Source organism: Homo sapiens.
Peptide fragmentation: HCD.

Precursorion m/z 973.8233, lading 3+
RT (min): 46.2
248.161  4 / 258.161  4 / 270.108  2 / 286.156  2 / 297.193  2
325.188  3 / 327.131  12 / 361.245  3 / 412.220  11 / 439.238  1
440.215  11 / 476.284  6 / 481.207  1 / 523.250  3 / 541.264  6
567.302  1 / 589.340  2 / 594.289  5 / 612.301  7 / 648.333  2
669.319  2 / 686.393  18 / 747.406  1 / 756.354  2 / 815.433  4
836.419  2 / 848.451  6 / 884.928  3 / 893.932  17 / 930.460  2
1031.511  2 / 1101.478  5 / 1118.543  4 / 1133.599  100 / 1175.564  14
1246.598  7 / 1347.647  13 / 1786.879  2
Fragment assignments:
248.161	y2
270.108	int. DPG
325.188	int. PGGI
327.131	int. DPGG
361.245	y3
439.238	int. PPML
589.340	y5
686.393	y6
815.433	y7
836.419	y17++
884.928	y18-H2O++
893.932	y18++
930.460	y8
1031.511	y9
1118.543	y10
1175.564	y11
1246.598	y12
1347.647	y13
Leading candidate: AQPPRLGQERDPGGITAGSTDEPPMLTK (prob. 90%)
Modifications: none
Formula: C123H203N37O43S
Calculated monoisotopic mass: 2918.4556 Da
Precursor mass error: -2.6 ppm
Protein: B-cell CLL/lymphoma 7 protein family member C (BCL7C, Q8WUZ0)
Organism: Homo sapiens